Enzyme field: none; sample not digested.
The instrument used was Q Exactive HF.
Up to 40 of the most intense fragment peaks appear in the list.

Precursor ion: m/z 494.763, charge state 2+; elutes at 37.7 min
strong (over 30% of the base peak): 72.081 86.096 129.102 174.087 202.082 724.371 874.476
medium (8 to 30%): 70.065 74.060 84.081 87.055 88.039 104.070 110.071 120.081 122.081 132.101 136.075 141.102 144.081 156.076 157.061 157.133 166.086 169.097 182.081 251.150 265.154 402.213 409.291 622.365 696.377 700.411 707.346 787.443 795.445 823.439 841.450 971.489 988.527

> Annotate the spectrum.
166.086	y1 +F
265.154	y2 +V
402.213	y3 +H
700.411	y6 +GKI
787.443	y7 +S
874.476	y8 +S
202.082	b2 +NS
724.371	b7
823.439	b8 +V
707.346	b7-NH3
87.055	a1
174.087	a2
696.377	a7
795.445	a8
251.150	IH internal
72.081	imm. V
84.081	imm. K-NH3
86.096	imm. L/I
110.071	imm. H
120.081	imm. F

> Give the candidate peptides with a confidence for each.
NSSGKIHVF [0.99]